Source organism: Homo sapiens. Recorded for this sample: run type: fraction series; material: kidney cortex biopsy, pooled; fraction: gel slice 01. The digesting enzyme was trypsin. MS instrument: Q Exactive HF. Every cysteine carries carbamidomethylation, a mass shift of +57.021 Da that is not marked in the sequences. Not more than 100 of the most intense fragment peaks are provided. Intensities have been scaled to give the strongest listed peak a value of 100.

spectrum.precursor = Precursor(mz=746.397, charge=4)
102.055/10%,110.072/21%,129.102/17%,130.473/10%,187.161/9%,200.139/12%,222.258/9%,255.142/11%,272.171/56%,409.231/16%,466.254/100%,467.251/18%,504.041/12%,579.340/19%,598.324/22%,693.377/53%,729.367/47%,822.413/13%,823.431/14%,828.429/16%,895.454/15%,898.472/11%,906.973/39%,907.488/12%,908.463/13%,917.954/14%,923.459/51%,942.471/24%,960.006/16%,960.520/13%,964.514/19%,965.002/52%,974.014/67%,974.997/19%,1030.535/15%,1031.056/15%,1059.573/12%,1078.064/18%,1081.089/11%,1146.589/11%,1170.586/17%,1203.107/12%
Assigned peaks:
466.25,y4
974.01,b17^2
272.17,y2
693.38,y6
965.00,b17-H2O^2
923.46,y8
729.37,b6
906.97,y16^2
942.47,b8
598.32,b5
110.07,imm(H)
579.34,y5
964.51,y17^2
1078.06,y19^2
1170.59,b10
828.43,b7
409.23,y3
1030.54,b18^2
822.41,y7
908.46,b16-H2O^2
255.14,y2-NH3
1081.09,b19^2
898.47,y16-NH3^2
102.06,imm(E)
Peptide matches:
1. VNRIDMVNLDGSYRVTLITENLGHPR	0.99
PTMs: none
Monoisotopic mass: 2981.5505 Da
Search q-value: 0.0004
Source protein: Low-density lipoprotein receptor-related protein 2 (LRP2, P98164)
Position in protein: 488-513
Taxon: Homo sapiens
Order taken from the database: V1-D5, G11-L17, P25-R26